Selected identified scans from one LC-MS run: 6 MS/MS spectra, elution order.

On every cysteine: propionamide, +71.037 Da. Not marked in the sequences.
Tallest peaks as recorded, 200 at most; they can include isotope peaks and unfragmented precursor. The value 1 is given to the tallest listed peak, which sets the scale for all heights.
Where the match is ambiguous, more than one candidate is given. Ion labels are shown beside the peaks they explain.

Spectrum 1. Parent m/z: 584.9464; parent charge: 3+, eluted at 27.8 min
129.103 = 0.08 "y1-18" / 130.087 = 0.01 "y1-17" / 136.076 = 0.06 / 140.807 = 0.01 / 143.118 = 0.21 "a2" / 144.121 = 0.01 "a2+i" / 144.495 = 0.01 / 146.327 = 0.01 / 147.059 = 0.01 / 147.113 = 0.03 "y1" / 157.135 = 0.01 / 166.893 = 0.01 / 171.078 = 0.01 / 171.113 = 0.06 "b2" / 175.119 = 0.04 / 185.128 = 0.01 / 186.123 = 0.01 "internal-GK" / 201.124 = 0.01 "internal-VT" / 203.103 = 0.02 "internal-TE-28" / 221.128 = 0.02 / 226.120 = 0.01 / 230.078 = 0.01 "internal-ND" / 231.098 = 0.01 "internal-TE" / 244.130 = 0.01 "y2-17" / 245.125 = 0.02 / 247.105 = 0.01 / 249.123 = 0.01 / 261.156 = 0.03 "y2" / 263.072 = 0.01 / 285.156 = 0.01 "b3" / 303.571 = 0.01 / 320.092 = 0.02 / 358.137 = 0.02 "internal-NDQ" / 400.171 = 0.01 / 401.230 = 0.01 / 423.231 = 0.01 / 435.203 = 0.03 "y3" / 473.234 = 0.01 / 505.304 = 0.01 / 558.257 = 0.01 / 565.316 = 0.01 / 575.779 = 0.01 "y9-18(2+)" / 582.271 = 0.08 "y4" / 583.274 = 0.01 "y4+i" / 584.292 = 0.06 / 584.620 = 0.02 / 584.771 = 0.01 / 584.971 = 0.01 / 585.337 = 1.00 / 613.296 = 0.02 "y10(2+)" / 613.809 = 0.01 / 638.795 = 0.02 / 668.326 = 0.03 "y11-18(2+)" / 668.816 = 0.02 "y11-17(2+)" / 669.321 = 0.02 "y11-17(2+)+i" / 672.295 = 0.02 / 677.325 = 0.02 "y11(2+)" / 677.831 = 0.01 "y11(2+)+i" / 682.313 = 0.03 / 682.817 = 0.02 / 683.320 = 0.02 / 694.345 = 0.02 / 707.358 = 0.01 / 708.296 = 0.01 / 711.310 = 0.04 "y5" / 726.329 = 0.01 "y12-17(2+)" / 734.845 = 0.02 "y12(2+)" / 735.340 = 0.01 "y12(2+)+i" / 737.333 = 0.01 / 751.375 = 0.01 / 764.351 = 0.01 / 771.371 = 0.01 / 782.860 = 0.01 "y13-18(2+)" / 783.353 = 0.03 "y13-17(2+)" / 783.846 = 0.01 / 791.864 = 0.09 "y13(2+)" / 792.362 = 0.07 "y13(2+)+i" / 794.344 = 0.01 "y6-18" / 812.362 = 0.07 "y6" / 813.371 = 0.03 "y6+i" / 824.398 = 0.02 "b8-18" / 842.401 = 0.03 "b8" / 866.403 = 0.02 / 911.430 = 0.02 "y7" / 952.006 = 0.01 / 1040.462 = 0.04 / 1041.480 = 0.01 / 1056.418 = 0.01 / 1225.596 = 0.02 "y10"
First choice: AVNDQGKEVTEFCNK - 99%
Explained intensity: 42%
Taxon: Bos taurus
Order not fixed by the main ion series: A1-V2, G6-E8

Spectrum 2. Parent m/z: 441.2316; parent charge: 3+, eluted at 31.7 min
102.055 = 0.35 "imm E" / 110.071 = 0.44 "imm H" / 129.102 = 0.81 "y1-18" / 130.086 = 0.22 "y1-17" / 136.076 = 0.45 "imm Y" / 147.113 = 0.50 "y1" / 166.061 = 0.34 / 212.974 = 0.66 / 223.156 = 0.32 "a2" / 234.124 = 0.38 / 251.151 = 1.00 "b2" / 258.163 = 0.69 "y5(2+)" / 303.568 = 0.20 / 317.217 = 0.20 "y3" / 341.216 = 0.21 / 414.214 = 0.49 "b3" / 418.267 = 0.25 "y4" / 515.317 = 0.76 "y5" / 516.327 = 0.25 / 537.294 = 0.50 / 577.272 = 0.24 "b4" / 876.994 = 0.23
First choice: LHYYETPTGIK - 99%
Explained intensity: 71%
Taxon: Bos taurus
Order not fixed by the main ion series: L1-H2, E5-T6, G9-I10

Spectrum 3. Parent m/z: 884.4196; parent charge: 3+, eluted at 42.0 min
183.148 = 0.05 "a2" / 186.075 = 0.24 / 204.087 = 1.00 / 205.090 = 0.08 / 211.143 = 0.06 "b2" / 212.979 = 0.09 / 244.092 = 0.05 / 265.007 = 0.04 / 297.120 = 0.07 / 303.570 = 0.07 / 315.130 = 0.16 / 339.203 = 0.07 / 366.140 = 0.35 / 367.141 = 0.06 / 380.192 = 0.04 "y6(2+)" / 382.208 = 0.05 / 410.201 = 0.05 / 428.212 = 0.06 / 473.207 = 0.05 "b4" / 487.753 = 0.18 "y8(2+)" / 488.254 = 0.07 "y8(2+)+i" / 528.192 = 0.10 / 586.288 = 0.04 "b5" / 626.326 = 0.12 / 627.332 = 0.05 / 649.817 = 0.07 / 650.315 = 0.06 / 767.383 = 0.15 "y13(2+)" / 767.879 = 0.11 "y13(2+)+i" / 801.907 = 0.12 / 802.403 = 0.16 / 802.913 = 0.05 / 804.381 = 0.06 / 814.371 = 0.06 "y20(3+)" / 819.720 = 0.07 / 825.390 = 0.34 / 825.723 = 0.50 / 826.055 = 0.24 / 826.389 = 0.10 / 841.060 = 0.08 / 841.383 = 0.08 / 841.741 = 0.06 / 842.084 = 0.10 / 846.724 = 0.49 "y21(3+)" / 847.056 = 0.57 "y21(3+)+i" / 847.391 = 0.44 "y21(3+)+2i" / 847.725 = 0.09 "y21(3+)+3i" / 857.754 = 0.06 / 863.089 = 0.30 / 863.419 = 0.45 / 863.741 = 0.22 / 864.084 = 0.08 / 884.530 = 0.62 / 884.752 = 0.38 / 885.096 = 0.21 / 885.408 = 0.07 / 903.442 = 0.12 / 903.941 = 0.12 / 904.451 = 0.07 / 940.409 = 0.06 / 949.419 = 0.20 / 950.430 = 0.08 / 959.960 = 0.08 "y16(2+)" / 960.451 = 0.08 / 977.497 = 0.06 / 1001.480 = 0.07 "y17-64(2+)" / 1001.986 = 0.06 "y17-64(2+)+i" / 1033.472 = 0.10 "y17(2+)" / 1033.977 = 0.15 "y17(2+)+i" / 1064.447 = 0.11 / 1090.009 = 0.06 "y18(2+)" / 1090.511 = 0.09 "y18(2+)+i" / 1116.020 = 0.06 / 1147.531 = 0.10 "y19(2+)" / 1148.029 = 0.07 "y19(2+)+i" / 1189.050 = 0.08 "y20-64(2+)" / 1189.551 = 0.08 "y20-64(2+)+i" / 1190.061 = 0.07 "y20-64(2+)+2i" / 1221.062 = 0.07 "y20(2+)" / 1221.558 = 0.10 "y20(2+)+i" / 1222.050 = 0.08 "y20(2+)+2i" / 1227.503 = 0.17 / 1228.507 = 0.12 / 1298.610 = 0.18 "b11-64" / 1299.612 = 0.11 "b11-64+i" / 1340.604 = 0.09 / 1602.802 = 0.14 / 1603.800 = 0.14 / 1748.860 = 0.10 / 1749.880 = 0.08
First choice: IPM[+15.9949]DIM[+15.9949]EQQPFLSDSKPSDRER - 90%
Explained intensity: 31%
Taxon: Bos taurus
Order not fixed by the main ion series: E7-Q9, P10-D14, S15-K16, P17-R22

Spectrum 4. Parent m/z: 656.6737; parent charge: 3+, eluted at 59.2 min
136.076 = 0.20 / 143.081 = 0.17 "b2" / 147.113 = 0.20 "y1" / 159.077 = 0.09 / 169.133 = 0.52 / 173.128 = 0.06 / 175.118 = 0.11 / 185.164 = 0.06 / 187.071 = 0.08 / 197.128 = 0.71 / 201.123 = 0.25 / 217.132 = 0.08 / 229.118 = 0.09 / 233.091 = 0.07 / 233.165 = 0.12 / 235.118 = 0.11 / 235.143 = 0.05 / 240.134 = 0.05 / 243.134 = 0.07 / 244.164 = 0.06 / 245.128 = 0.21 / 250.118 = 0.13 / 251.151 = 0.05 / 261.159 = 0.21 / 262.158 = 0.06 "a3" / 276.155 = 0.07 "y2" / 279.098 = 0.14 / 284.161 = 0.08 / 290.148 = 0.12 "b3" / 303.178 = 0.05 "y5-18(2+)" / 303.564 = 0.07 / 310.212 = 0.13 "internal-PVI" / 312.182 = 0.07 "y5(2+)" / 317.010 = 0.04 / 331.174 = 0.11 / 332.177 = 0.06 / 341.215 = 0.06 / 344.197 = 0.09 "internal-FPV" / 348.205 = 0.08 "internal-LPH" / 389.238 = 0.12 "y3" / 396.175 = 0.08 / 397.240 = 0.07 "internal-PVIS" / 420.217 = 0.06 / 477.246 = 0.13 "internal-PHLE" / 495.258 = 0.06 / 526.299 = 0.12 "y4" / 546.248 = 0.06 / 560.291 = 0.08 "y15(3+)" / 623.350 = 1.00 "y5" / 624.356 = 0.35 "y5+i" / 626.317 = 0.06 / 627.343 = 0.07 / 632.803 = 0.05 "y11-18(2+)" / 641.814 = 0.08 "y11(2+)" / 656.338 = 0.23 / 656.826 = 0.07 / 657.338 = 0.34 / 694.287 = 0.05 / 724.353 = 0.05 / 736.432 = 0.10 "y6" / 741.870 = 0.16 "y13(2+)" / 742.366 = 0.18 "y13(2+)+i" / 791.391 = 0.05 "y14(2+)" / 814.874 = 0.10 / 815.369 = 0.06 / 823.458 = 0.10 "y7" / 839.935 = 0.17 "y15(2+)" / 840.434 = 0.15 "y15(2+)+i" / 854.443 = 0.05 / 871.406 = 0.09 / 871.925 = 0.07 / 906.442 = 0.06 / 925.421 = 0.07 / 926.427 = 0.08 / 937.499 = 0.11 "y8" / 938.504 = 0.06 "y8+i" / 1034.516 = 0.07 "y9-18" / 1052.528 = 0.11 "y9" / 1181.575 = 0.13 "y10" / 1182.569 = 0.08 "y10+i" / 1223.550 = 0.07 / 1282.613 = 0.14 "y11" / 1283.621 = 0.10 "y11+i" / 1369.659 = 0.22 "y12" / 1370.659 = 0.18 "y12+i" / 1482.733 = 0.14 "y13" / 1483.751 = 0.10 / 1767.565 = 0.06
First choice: AAFPVISTEDNSLPHLEK - 99%
Explained intensity: 47%
Taxon: Bos taurus
Order not fixed by the main ion series: none

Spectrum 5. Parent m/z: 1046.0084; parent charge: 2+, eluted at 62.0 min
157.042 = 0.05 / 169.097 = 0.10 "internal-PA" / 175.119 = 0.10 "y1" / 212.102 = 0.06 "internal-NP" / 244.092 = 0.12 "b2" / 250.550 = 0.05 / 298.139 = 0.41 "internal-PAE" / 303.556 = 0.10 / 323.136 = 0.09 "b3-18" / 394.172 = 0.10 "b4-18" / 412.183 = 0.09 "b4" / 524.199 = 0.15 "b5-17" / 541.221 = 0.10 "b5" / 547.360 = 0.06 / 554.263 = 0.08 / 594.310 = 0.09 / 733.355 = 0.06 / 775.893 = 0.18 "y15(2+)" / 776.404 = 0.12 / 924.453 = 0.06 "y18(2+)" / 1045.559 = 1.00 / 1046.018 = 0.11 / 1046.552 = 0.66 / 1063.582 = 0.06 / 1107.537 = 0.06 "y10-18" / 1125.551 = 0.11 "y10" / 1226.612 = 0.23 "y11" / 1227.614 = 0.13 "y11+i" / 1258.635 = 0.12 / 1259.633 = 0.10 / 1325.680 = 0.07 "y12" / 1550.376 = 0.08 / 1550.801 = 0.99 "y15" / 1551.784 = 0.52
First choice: ENPAEPGAVTGSATVTTFWR - 90%
Explained intensity: 49%
Taxon: Bos taurus
Order not fixed by the main ion series: E1-N2, P3-A4, P6-A8, G11-W19

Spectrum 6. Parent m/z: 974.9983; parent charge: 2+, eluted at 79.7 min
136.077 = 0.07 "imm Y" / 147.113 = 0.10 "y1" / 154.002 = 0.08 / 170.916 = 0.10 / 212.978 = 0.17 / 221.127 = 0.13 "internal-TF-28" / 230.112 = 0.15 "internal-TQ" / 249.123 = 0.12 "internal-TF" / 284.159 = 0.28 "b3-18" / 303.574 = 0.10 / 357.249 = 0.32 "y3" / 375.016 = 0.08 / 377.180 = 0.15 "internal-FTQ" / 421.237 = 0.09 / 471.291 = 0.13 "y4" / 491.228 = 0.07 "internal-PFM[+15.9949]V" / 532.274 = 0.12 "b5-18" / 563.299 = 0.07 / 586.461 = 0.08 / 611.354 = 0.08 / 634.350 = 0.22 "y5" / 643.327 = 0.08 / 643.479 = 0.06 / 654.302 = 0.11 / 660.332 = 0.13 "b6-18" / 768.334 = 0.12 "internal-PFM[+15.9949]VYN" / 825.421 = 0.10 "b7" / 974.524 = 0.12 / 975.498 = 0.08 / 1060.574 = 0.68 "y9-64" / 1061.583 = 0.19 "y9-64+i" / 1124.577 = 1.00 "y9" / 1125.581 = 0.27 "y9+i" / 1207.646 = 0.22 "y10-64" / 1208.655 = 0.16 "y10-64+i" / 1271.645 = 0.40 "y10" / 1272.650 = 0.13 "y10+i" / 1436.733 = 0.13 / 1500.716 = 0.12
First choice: LSTFTQFPFM[+15.9949]VYNPLK - 90%
Explained intensity: 77%
Taxon: Bos taurus
Order not fixed by the main ion series: L1-Q6, P8-V11, P14-L15

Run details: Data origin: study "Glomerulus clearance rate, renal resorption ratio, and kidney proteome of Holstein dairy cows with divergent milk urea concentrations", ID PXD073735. The sample material stems from Bos taurus. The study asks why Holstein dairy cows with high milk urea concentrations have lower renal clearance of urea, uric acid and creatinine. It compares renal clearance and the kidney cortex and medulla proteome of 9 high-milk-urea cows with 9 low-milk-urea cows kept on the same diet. Experimental condition: strain: German Holstein; material: kidney cortex and medulla; medium: total mixed ration, 15% crude protein. Proteins were digested with trypsin. Data acquired on Q Exactive HF.